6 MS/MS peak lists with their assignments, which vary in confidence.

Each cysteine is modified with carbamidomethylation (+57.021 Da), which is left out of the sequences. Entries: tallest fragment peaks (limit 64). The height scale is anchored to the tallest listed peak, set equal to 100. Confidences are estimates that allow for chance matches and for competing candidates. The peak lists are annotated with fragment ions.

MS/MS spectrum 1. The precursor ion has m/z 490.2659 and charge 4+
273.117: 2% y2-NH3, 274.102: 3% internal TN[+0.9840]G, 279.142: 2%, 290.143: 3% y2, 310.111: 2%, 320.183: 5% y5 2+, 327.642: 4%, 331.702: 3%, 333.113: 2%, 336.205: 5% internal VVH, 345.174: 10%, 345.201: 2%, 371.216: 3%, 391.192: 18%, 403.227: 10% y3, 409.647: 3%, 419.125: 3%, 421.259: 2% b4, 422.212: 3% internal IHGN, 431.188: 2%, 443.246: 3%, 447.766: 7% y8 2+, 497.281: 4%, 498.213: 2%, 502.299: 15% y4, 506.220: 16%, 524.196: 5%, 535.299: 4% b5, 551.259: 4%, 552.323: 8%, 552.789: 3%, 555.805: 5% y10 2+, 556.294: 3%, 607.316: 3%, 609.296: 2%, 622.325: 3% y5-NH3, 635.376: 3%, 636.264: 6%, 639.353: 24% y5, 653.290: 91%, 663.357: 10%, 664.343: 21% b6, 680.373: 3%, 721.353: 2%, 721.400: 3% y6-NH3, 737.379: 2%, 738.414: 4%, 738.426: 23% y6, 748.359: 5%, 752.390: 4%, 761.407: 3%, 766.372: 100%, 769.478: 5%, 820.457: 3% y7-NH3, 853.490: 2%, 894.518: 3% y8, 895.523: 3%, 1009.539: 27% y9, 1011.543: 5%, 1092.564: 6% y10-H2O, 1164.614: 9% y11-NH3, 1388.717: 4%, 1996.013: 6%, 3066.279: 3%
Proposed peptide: IIHGNQ[+0.9840]IATN[+0.9840]GVVHVIDR
Probability correct: 0.85
Not ruled out: IIHGN[+0.9840]QIATN[+0.9840]GVVHVIDR - 0.05
Calculated monoisotopic mass: 1957.0381 Da
Error: -1.9 ppm
Taxon: Homo sapiens
Measured neutral mass: 1957.034 Da
Stretches of unproven order: I1-G4, I7-A8, G11-V12, D17-R18

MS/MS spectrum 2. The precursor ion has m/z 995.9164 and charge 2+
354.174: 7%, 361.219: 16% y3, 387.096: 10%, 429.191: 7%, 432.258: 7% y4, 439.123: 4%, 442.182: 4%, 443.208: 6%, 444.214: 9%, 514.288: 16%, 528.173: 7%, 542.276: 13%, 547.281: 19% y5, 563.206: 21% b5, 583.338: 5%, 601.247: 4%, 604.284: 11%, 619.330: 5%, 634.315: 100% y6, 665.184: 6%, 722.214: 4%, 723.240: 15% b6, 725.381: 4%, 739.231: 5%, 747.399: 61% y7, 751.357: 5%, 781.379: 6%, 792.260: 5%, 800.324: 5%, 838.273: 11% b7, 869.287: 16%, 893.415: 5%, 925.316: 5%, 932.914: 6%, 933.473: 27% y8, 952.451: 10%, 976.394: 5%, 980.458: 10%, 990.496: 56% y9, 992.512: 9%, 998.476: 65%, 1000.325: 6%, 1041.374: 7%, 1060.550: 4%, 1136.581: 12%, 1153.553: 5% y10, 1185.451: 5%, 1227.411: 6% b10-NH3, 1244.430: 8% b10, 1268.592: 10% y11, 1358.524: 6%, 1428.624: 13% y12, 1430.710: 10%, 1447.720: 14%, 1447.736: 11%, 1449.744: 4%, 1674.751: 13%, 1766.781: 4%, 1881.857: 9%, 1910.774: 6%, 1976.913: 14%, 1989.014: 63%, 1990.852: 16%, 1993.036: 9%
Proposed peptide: N[+0.9840]GFDQCDYGWLSDASVR
Probability correct: 0.95
Not ruled out: -
Calculated monoisotopic mass: 1989.8163 Da
Error: +1.0 ppm
Taxon: Homo sapiens
Measured neutral mass: 1989.818 Da
Stretches of unproven order: N1-Q5, S15-R17

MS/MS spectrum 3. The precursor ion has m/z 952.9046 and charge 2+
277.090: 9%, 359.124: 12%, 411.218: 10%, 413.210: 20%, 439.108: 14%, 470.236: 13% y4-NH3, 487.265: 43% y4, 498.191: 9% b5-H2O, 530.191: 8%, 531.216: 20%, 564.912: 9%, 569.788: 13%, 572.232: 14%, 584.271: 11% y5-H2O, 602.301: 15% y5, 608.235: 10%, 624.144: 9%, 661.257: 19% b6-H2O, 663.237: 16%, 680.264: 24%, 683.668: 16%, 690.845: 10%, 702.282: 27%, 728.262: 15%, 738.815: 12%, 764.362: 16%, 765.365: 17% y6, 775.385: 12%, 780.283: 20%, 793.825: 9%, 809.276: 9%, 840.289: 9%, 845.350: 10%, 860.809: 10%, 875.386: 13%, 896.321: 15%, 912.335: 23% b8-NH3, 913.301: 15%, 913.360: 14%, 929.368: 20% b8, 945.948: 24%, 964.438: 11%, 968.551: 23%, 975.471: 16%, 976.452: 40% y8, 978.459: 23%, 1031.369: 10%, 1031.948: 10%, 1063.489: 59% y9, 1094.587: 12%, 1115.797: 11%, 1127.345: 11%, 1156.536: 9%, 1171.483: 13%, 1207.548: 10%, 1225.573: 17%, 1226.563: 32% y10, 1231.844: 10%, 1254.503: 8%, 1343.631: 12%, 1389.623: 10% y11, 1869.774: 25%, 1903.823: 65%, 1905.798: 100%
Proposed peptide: NNEGTYYSPNYN[+0.9840]PQSR
Probability correct: 0.90
Not ruled out: -
Calculated monoisotopic mass: 1903.7973 Da
Error: -1.4 ppm
Taxon: Homo sapiens
Measured neutral mass: 1903.795 Da
Stretches of unproven order: N1-T5, P9-N10, P13-R16

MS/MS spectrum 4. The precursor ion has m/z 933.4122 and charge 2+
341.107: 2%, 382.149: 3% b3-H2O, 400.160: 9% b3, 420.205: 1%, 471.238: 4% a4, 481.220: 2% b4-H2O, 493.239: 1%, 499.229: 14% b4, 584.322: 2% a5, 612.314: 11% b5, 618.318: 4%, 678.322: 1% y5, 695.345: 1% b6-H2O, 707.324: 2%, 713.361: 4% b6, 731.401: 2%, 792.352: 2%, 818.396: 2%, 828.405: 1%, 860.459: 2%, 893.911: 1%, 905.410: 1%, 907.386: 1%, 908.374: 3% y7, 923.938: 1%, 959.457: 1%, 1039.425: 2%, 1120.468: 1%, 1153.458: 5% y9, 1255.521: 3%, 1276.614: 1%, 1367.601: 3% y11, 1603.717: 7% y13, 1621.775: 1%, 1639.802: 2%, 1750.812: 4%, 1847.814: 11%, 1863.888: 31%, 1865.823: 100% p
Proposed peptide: FDHVITNMN[+0.9840]N[+0.9840]NYEPR
Probability correct: 0.75
Not ruled out: FDHVITN[+0.9840]MN[+0.9840]NNYEPR - 0.10
Taxon: Homo sapiens
Measured neutral mass: 1864.810 Da

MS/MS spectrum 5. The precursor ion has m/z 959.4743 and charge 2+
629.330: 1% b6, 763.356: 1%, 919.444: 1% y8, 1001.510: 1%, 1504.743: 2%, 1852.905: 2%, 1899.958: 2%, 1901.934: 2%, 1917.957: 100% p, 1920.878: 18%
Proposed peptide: KATQ[+0.9840]QAEQLSNELATER
Probability correct: 0.25
Not ruled out: KATQQ[+0.9840]AEQLSNELATER - 0.25
Measured neutral mass: 1916.934 Da

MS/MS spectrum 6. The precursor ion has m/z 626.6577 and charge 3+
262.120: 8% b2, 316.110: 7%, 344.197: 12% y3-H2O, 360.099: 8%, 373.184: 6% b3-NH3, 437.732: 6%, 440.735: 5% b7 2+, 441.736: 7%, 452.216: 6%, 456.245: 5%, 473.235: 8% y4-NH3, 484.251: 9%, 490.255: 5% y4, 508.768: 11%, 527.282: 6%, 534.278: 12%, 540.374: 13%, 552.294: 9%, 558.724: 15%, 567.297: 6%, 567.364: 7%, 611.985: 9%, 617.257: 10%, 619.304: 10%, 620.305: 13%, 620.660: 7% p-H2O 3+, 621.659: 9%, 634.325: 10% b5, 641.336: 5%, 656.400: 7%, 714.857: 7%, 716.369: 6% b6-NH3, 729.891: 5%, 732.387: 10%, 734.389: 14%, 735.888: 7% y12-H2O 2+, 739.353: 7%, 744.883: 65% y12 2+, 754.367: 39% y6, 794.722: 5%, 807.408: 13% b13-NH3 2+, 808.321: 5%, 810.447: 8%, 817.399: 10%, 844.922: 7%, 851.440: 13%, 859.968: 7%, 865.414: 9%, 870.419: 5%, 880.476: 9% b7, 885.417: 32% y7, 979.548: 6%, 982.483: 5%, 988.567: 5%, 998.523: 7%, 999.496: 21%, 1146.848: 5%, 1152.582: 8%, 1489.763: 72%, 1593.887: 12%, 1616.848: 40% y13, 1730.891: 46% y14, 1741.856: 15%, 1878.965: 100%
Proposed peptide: FNKPFVFLMIEQNTK and a sodium ion in place of a proton (+21.982 Da), position not fixed by the fragments
Probability correct: 0.90
Not ruled out: -
Taxon: Homo sapiens
Measured neutral mass: 1876.951 Da

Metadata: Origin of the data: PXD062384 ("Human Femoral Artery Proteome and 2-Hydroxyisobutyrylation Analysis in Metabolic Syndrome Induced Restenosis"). Species: Homo sapiens. Protease: trypsin. Instrument for these spectra: timsTOF Pro. Note that fragments of known charge are reported as if singly charged.